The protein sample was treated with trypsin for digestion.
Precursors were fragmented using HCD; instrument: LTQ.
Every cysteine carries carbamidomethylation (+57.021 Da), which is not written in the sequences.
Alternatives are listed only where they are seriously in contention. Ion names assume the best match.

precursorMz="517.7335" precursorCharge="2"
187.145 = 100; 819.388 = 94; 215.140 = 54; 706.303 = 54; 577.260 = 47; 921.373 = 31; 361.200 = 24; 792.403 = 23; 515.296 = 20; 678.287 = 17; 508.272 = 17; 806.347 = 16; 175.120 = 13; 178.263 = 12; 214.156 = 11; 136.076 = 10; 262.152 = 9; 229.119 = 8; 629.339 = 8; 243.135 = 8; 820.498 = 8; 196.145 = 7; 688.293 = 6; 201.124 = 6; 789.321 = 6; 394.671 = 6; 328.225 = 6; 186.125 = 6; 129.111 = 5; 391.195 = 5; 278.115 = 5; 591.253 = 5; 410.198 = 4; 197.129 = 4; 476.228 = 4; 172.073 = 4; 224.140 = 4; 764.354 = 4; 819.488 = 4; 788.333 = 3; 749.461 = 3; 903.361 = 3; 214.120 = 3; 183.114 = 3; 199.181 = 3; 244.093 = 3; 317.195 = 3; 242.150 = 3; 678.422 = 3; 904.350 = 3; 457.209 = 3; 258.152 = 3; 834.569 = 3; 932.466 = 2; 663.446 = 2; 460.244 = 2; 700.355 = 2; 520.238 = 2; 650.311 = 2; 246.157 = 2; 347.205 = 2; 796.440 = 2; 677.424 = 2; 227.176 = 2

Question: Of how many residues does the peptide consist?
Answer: 8 residues.

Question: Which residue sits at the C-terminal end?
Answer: Arginine, symbol R.

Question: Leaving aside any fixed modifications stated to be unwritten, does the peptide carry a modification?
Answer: No modifications to list.

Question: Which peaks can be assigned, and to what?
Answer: y1+ at 175.120, a2+ at 201.124, b2+ at 229.119, y2+ at 361.200, y6-H2O++ at 394.671, y3+ at 476.228, y4+ at 591.253, y5+ at 678.287, y6-H2O+ at 788.333, y6-NH3+ at 789.321, y6+ at 806.347, y7-H2O+ at 903.361, y7-NH3+ at 904.350, y7+ at 921.373

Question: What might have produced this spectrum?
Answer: IDQSDDWR 0.99
Apparently also in the isolation window: TLLEGEESR (2+), giving b2+ at 215.140, y2+ at 262.152, b3+ at 328.225, y3+ at 391.195, y4+ at 520.238, y5+ at 577.260, y6+ at 706.303, y7+ at 819.388, y8+ at 932.466